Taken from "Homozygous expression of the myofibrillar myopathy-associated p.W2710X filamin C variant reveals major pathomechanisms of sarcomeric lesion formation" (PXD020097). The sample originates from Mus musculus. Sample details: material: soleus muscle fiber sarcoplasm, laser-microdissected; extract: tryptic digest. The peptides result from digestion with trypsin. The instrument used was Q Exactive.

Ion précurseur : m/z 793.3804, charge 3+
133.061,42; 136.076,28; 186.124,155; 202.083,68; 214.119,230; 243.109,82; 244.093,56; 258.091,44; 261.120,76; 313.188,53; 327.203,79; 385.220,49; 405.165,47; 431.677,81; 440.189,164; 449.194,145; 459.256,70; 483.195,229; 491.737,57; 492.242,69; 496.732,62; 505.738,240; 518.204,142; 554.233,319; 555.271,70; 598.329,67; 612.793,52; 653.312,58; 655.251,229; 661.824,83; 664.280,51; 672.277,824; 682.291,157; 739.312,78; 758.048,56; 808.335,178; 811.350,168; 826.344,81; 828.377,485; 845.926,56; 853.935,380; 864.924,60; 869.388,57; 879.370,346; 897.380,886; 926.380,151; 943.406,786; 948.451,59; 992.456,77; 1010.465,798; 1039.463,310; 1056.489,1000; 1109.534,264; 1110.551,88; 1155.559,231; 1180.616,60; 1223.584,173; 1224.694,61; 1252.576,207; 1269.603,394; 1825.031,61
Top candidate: NSSGHAQGSAIVNVLDRPGPC[Carbamidomethyl]QN, 0.99
Chemical formula: C96H156N34O35S; Calculated monoisotopic mass: 2377.1193 Da; Precursor error: +0.0 ppm; Bonds covered: 17 of 22; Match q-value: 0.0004; Protein: Titin (Ttn, A2ASS6); Residues whose order the peaks leave open: N1-S2, S3-H5, P18-G19, P20-C21
Peak assignments: 1056.489: y(9)+, 897.380: b(10)+, 672.277: y(6)+, 1010.465: b(11)+, 943.406: y(8)+, 828.377: y(7)+, 1269.603: y(11)+, 853.935: b(17)++, 879.370: b(10)-H2O+, 554.233: b(6)+, 1039.463: y(9)-NH3+, 1109.534: b(12)+, 505.738: b(11)++, 1155.559: y(10)+, 214.119: VN internal, 655.251: y(6)-NH3+, 483.195: b(5)+, 1252.576: y(11)-NH3+, 808.335: b(9)-H2O+, 1223.584: b(13)+, 811.350: y(7)-NH3+, 440.189: b(10)-H2O++, 682.291: b(7)+, 186.124: VN-CO internal, 926.380: y(8)-NH3+, 449.194: b(10)++, 518.204: y(4)+, 661.824: b(14)++, 243.109: y(2)-H2O+, 826.344: b(9)+, 327.203: IVN internal, 739.312: b(8)+, 992.456: b(11)-H2O+, 261.120: y(2)+, 555.271: b(12)++, 202.083: b(2)+, 496.732: b(11)-H2O++, 653.312: b(14)-NH3++, 869.388: a(10)+, 244.093: y(2)-NH3+, 313.188: VNV internal, 664.280: b(7)-H2O+, 385.220: LDR internal, 405.165: b(9)-NH3++, 258.091: PC[Carbamidomethyl] internal, 133.061: y(1)+